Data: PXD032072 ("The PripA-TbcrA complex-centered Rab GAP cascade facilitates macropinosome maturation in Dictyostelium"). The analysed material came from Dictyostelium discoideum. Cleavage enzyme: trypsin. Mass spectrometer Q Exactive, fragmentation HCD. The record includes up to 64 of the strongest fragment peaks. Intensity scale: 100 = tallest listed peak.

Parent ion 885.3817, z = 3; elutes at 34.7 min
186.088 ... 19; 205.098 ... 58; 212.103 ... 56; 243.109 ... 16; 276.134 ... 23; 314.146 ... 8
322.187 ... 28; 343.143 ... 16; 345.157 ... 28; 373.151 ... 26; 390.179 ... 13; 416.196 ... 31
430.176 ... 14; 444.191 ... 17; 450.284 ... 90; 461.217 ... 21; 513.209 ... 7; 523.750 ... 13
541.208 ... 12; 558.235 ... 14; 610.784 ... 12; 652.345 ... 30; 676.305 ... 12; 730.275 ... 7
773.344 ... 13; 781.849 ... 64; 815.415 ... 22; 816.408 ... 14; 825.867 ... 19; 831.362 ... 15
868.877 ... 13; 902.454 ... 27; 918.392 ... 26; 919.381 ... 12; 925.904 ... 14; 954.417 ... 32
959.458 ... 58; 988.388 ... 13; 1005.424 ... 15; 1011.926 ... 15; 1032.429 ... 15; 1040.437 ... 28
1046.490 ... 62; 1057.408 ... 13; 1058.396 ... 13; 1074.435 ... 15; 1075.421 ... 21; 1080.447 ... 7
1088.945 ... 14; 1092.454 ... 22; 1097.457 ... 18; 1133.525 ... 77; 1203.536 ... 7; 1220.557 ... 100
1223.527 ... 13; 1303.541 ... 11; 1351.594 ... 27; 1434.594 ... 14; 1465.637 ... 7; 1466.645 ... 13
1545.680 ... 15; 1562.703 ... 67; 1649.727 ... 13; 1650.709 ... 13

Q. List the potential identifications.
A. FGANANGN[Deamidated]GNSSPNMSSSGSYSDFRK
Reliability: secure, 98%

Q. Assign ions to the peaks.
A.
450.28: y3 +FRK
652.35: y5 +SD
815.42: y6 +Y
902.45: y7 +S
959.46: y8 +G
1046.49: y9 +S
523.75: y9(2+)
1133.53: y10 +S
1220.56: y11 +S
610.78: y11(2+)
1351.59: y12 +M
676.31: y12(2+)
1465.64: y13 +N
1562.70: y14 +P
781.85: y14(2+)
1649.73: y15 +S
868.88: y16(2+) +S
925.90: y17(2+) +N
954.42: y18(2+) +G
1011.93: y19(2+) +N[Deamidated]
1040.44: y20(2+) +G
1097.46: y21(2+) +N
205.10: b2 +FG
276.13: b3 +A
390.18: b4 +N
461.22: b5 +A
1092.45: b12
1303.54: b14 +PN
1434.59: b15 +M
1203.54: y11-17
1545.68: y14-17
773.34: y14-17(2+)
1088.95: y21-17(2+)
373.15: b4-17
444.19: b5-17
558.24: b6-17
730.28: b8-17
988.39: b11-17
1074.44: b12-18
1075.42: b12-17
186.09: internal AN
212.10: internal PN
243.11: internal GAN
314.15: internal GANA
343.14: internal PNM
430.18: internal SPNM

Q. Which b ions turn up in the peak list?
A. b2, b3, b4, b5, b12, b14 and b15.

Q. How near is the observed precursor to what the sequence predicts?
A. Calculated m/z 885.3773 implies an error of +5.0 ppm.